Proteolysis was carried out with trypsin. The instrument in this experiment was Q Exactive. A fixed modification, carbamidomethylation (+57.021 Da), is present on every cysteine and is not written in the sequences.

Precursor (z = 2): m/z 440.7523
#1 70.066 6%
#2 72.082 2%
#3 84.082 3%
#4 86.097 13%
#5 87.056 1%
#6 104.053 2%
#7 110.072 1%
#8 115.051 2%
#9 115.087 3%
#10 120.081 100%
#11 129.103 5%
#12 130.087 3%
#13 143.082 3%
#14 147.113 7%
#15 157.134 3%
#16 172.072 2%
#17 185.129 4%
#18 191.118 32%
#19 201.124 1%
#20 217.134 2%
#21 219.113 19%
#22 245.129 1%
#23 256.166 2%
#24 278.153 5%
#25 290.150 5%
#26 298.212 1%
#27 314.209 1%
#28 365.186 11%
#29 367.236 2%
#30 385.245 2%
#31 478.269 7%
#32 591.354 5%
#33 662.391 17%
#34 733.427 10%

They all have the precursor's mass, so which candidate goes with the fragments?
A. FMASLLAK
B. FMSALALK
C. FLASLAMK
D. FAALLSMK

D

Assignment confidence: 99%
Peaks accounted for:
Imm-F: 120.081
a_2: 191.118
b_2: 219.113
y_6: 662.391
Imm-L/I: 86.097
y_3: 365.186
y_7: 733.427
y_4: 478.269
y_1: 147.113
y_1-H2O: 129.103
y_2: 278.153
y_5: 591.354
b_3: 290.150
int. AL: 185.129
y_1-NH3: 130.087
int. AA-CO: 115.087
int. AA: 143.082
Imm-K-NH3: 84.082
int. AL-CO: 157.134
int. AAL: 256.166
Imm-M: 104.053
int. ALLS: 385.245
int. ALL: 298.212
int. LS: 201.124
int. LLS: 314.209